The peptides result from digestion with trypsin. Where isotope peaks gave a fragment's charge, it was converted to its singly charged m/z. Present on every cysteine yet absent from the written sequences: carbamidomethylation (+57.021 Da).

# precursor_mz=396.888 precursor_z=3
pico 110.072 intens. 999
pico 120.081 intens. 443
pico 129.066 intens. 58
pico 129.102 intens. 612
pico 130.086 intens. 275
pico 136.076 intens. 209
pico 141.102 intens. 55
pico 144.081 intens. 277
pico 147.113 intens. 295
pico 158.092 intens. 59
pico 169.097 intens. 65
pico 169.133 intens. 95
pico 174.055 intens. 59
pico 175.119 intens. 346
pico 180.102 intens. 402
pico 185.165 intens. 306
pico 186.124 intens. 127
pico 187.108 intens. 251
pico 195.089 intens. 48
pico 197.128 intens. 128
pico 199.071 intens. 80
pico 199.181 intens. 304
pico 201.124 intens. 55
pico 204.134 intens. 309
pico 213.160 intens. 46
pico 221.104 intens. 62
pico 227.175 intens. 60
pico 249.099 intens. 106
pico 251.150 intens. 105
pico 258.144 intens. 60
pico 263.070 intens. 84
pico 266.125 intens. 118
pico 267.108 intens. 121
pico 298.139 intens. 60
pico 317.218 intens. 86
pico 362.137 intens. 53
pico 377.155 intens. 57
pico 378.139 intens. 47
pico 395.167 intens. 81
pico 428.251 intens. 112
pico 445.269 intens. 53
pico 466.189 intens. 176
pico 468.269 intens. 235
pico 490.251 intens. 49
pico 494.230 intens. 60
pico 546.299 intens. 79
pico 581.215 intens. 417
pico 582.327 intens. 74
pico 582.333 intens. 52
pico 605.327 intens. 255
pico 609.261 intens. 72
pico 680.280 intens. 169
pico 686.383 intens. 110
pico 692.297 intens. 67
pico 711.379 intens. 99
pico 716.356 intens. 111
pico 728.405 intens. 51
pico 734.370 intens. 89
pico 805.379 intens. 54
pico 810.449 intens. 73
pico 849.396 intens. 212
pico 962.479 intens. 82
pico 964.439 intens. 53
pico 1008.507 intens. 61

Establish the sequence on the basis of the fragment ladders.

Neutral mass 1187.642 Da (precursor m/z 396.888, 3+).

y ions in order from the C-terminus, measured from water plus a proton (19.018):
y1 175.119: +156.101 = R
y? 468.269: +293.150 = a gap, perhaps H + R
y? 605.327: +137.058 = H
y? 734.370: +129.043 = E
y? 849.396: +115.026 = D
y? 962.479: +113.083 = L/I
Last y ion to MH+: 226.17 = possibly L/I + L/I

That gives {226.17}LDEH{293.150}R; these steps do not settle the rest. L stands for leucine or isoleucine, which have the same mass.

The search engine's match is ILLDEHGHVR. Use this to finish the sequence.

The gap of 226.17 is IL, calculated 226.168.
The gap of 293.150 is GHV, calculated 293.149.
The peptide's calculated mass is 1187.641 Da.

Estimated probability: 0.99
Ion assignments: y1 (175.12) | y4 (468.27) | y5 (605.33) | y6 (734.37) | y7 (849.40) | y8 (962.48) | b2 (227.18) | y1-NH3 (158.09) | y6-H2O (716.36) | a2 (199.18) | imm. H (110.07)